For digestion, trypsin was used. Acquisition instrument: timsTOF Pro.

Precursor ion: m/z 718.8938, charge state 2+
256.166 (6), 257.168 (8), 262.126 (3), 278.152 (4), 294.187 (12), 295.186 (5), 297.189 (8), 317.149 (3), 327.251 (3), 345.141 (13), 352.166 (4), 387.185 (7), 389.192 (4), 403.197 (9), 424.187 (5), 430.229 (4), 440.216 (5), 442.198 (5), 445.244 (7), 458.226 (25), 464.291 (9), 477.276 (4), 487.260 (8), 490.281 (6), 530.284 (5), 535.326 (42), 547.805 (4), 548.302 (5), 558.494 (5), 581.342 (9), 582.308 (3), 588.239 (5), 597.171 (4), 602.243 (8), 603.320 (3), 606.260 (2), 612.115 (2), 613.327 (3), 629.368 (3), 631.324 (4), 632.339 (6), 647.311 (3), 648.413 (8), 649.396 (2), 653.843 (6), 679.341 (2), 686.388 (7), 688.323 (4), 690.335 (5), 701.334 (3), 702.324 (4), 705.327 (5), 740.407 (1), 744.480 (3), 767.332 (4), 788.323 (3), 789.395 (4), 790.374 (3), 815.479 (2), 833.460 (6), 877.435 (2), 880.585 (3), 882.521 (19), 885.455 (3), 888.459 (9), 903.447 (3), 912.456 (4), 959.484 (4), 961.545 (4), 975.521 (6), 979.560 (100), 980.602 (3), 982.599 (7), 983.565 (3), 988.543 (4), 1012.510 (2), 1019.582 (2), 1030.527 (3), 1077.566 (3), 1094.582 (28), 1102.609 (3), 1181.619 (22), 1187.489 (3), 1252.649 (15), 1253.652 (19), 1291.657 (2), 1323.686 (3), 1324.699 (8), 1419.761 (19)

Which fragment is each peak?
y2 (294.187); y4 (464.291); y5 (535.326); y6 (648.413); y8 (882.521); y9 (979.560); y9^2 (490.281); y10 (1094.582); y10^2 (547.805); y11 (1181.619); y12 (1252.649); y13 (1323.686); b3 (256.166); b5 (458.226); b11 (1030.527); y10-NH3 (1077.566); y11-H2O^2 (582.308); y13-NH3^2 (653.843); b5-H2O (440.216); b11-H2O (1012.510); a5 (430.229); internal-AASD (345.141); internal-PYAL (445.244); y12 iso1 (1253.652)

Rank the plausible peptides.
IAASDPYALAGLFK, probability 99%

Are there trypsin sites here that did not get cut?
No site was missed.

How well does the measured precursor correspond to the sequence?
theoretical_mz=718.8928; error=+1.3 ppm.

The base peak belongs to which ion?
m/z 979.560 represents y9, namely the last 9 residues (PYALAGLFK), charge 1+.